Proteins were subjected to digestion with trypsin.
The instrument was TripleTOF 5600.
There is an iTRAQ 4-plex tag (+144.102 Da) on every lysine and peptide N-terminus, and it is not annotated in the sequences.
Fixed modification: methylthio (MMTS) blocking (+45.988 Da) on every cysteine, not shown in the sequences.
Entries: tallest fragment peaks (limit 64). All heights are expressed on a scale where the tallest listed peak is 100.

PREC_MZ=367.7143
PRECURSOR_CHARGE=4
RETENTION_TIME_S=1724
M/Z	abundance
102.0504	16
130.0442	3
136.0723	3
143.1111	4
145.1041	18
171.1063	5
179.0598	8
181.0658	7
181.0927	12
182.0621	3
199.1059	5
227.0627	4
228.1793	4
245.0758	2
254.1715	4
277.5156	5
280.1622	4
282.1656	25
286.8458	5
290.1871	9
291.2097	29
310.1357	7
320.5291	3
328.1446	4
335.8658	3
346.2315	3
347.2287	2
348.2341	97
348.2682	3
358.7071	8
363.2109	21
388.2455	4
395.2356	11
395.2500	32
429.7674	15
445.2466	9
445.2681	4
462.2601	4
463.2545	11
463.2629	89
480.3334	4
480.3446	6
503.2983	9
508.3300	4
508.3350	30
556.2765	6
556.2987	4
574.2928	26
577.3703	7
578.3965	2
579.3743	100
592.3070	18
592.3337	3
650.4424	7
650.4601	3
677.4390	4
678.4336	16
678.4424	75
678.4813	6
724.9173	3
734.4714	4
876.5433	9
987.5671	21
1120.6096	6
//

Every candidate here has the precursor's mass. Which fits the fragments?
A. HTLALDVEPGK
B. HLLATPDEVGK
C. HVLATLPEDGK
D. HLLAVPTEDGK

Choice D, HLLAVPTEDGK. A count of matched b and y ions gives 4 for A, 9 for B, 8 for C and 15 for D.

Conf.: 99%
Peak annotations: 199.1059 = int(PT), 245.0758 = int(ED), 254.1715 = a1, 282.1656 = b1, 290.1871 = b4(2+), 291.2097 = y1, 348.2341 = y2, 363.2109 = p-H2O(4+), 388.2455 = b6(2+), 395.2500 = b2, 429.7674 = b7-H2O(2+), 445.2466 = y7(2+), 463.2629 = y3, 480.3446 = a3, 503.2983 = b8(2+), 508.3350 = b3, 574.2928 = y4-H2O, 579.3743 = b4, 592.3070 = y4, 650.4424 = a5, 678.4424 = b5, 876.5433 = b7, 987.5671 = b8-H2O, 1120.6096 = b9